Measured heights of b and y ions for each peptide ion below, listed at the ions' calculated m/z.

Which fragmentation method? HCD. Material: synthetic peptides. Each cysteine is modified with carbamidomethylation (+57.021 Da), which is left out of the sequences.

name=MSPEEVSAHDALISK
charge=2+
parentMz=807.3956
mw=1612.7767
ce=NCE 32
Ion m/z, I(rel), annotation
147.113, 80, y(1)
219.080, 60, b(2)
234.145, 370, y(2)
347.229, 110, y(3)
445.175, 30, b(4)
460.313, 40, y(4)
471.256, 10, y(9)++
520.790, 20, y(10)++
531.350, 90, y(5)
574.218, 60, b(5)
585.312, 80, y(11)++
646.377, 80, y(6)
649.833, 70, y(12)++
673.286, 20, b(6)
698.359, 999, y(13)++
741.875, 140, y(14)++
783.436, 150, y(7)
854.473, 110, y(8)
941.505, 370, y(9)
968.414, 20, b(9)
1040.573, 180, y(10)
1083.441, 30, b(10)
1154.478, 30, b(11)
1169.616, 130, y(11)
1267.562, 80, b(12)
1298.659, 60, y(12)
1380.646, 40, b(13)
1395.711, 90, y(13)

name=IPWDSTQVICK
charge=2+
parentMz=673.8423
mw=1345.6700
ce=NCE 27
Ion m/z, I(rel), annotation
147.113, 30, y(1)
211.144, 70, b(2)
307.143, 130, y(2)
397.223, 20, b(3)
420.228, 50, y(3)
512.250, 20, b(4)
519.296, 30, y(4)
568.774, 30, y(9)++
599.282, 10, b(5)
617.300, 999, y(10)++
647.354, 20, y(5)
748.402, 20, y(6)
828.389, 20, b(7)
835.434, 70, y(7)
927.457, 50, b(8)
950.461, 180, y(8)
1040.541, 20, b(9)
1136.541, 180, y(9)
1233.593, 50, y(10)

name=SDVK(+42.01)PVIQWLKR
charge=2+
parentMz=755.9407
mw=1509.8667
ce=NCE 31
Ion m/z, I(rel), annotation
175.119, 40, y(1)
203.066, 20, b(2)
302.135, 60, b(3)
303.214, 20, y(2)
416.298, 20, y(3)
472.240, 80, b(4)
520.324, 140, y(8)++
602.377, 30, y(4)
605.377, 140, y(9)++
654.911, 30, y(10)++
730.436, 60, y(5)
843.520, 70, y(6)
942.588, 50, y(7)
1039.641, 999, y(8)
1209.747, 70, y(9)

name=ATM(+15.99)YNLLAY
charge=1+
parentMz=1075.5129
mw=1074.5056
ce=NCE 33
Ion m/z, I(rel), annotation
173.092, 50, b(2)
182.081, 30, y(1)
253.118, 50, y(2)
320.127, 579, b(3)
366.202, 20, y(3)
483.191, 270, b(4)
597.234, 519, b(5)
710.318, 999, b(6)
823.402, 190, b(7)
894.439, 70, b(8)

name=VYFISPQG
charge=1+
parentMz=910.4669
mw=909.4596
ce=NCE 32
Ion m/z, I(rel), annotation
204.098, 150, y(2)
263.139, 460, b(2)
301.151, 999, y(3)
388.183, 260, y(4)
410.207, 330, b(3)
523.292, 20, b(4)
610.324, 20, b(5)

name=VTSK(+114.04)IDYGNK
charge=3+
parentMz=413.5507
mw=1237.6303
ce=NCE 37
Ion m/z, I(rel), annotation
147.113, 320, y(1)
201.123, 280, b(2)
261.156, 390, y(2)
318.177, 699, y(3)
476.248, 20, y(7)++
481.241, 999, y(4)
519.764, 10, y(8)++
530.293, 20, b(4)
596.267, 749, y(5)
709.352, 659, y(6)
951.489, 40, y(7)
1038.521, 10, y(8)

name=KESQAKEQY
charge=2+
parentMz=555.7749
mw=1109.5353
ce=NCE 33
Ion m/z, I(rel), annotation
182.081, 389, y(1)
258.145, 259, b(2)
310.140, 259, y(2)
465.238, 425, b(8)++
544.273, 999, b(5)
567.277, 518, y(4)
638.314, 333, y(5)
766.373, 222, y(6)
801.410, 370, b(7)
853.405, 888, y(7)
982.448, 555, y(8)

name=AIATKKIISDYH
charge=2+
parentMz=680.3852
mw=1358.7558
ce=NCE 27
Ion m/z, I(rel), annotation
156.077, 999, y(1)
185.128, 220, b(2)
256.166, 140, b(3)
319.140, 759, y(2)
357.213, 150, b(4)
434.167, 60, y(3)
485.308, 50, b(5)
502.282, 30, y(8)++
521.199, 220, y(4)
521.319, 20, b(10)++
552.806, 160, y(9)++
588.325, 390, y(10)++
602.850, 20, b(11)++
613.403, 120, b(6)
634.283, 200, y(5)
644.867, 70, y(11)++
726.487, 170, b(7)
747.367, 240, y(6)
839.571, 150, b(8)
875.462, 310, y(7)
1003.557, 110, y(8)
1041.630, 360, b(10)
1104.605, 80, y(9)
1175.642, 140, y(10)
1204.694, 340, b(11)

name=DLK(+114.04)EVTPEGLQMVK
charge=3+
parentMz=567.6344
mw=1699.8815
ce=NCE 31
Ion m/z, I(rel), annotation
147.113, 130, y(1)
229.118, 140, b(2)
246.181, 50, y(2)
377.222, 60, y(3)
400.711, 50, b(6)++
449.237, 10, b(7)++
451.244, 999, y(8)++
471.256, 280, b(3)
501.768, 80, y(9)++
505.280, 80, y(4)
600.299, 100, b(4)
618.364, 40, y(5)
675.386, 370, y(6)
699.367, 170, b(5)
736.893, 140, y(12)++
800.415, 110, b(6)
804.428, 240, y(7)
901.481, 669, y(8)
1002.529, 70, y(9)
1101.597, 40, y(10)
1230.640, 10, y(11)

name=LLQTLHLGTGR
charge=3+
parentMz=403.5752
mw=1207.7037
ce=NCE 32
Ion m/z, I(rel), annotation
175.119, 80, y(1)
227.175, 110, b(2)
232.140, 50, y(2)
252.150, 20, y(5)++
320.680, 609, y(6)++
333.188, 70, y(3)
377.222, 80, y(7)++
390.210, 909, y(4)
427.746, 120, y(8)++
491.775, 70, y(9)++
503.294, 999, y(5)
548.317, 130, y(10)++
640.353, 739, y(6)
753.437, 320, y(7)
854.484, 300, y(8)
982.543, 10, y(9)

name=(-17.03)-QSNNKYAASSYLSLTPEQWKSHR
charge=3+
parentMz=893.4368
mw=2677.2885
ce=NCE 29
Ion m/z, I(rel), annotation
175.119, 230, y(1)
312.178, 50, y(2)
399.210, 150, y(3)
421.225, 30, y(6)++
527.305, 60, y(4)
534.273, 470, y(8)++
555.252, 50, b(5)
584.797, 160, y(9)++
641.339, 60, y(10)++
684.855, 90, y(11)++
699.320, 90, b(13)++
713.384, 130, y(5)
718.315, 180, b(6)
741.397, 40, y(12)++
789.353, 150, b(7)
806.386, 80, b(15)++
841.443, 120, y(6)
860.390, 120, b(8)
866.444, 50, y(14)++
909.960, 40, y(15)++
945.479, 90, y(16)++
970.485, 100, y(7)
980.997, 140, y(17)++
1034.454, 90, b(10)
1062.529, 190, y(18)++
1067.538, 999, y(8)
1126.577, 60, y(19)++
1168.586, 270, y(9)
1197.517, 90, b(11)
1281.670, 100, y(10)
1368.702, 170, y(11)
1481.786, 50, y(12)

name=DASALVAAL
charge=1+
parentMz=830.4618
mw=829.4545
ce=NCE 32
Ion m/z, I(rel), annotation
132.102, 30, y(1)
187.071, 80, b(2)
203.139, 110, y(2)
274.103, 140, b(3)
274.176, 40, y(3)
345.140, 799, b(4)
373.245, 40, y(4)
458.225, 999, b(5)
557.293, 340, b(6)
628.330, 170, b(7)
699.367, 40, b(8)